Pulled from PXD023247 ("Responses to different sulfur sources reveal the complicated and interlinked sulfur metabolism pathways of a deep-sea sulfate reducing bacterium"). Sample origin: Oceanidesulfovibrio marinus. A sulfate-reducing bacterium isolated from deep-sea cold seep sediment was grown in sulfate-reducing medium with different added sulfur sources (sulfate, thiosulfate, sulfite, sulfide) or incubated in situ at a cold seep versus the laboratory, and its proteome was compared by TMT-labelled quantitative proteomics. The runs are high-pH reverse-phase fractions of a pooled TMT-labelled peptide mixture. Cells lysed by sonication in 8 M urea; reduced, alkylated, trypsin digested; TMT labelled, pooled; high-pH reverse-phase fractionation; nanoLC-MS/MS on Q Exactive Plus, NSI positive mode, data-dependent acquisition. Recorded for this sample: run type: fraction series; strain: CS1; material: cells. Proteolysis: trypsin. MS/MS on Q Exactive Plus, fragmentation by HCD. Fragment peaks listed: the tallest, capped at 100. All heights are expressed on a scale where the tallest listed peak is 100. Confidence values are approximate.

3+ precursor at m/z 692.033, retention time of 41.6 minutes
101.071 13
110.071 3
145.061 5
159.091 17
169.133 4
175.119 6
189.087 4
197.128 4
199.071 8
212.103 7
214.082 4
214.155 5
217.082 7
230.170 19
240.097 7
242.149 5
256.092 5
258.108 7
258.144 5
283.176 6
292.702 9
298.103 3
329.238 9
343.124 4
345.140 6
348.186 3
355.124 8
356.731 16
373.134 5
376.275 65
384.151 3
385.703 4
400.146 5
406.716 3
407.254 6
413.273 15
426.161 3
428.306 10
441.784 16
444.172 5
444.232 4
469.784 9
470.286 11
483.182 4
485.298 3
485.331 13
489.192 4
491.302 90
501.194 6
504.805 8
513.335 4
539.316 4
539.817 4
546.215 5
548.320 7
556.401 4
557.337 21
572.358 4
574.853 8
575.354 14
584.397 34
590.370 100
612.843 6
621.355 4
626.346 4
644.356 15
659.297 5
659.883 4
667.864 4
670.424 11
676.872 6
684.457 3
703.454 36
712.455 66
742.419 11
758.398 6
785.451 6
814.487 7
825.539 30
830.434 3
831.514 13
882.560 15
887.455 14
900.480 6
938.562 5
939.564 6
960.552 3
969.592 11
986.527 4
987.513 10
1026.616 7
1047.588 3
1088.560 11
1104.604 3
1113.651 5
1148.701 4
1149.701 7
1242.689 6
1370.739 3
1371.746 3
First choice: (tmt)-GAAGASWGVTSDDLPATLR 90%
Share of listed intensity explained: 14%
Measured neutral mass: 2073.077 Da
Order taken from the database: G1-S6, P15-L18
Peak annotations: y1+ at 175.12; y5+ at 557.34; y6+ at 670.42; y7+ at 785.45; y8+ at 900.48; y9+ at 987.51; y10+ at 1088.56; b6+ at 644.36; b7+ at 830.43; b8+ at 887.46; b9+ at 986.53; b5-H2O+ at 539.32; b6-H2O+ at 626.35; Imm-W at 159.09; cleaved tag at 230.17
Looks chimeric with: (tmt)-VVGVQLGSGSEQLVDK(tmt) [z=3] - y1+ at 376.28; b2+ at 428.31; b3+ at 485.33; y2+ at 491.30; b4+ at 584.40; y3+ at 590.37; y4+ at 703.45; b5+ at 712.46; b6+ at 825.54; y5+ at 831.51; b7+ at 882.56; y6+ at 960.55; b8+ at 969.59; b9+ at 1026.62; y7+ at 1047.59; y8+ at 1104.60; b10+ at 1113.65; b11+ at 1242.69; b12+ at 1370.74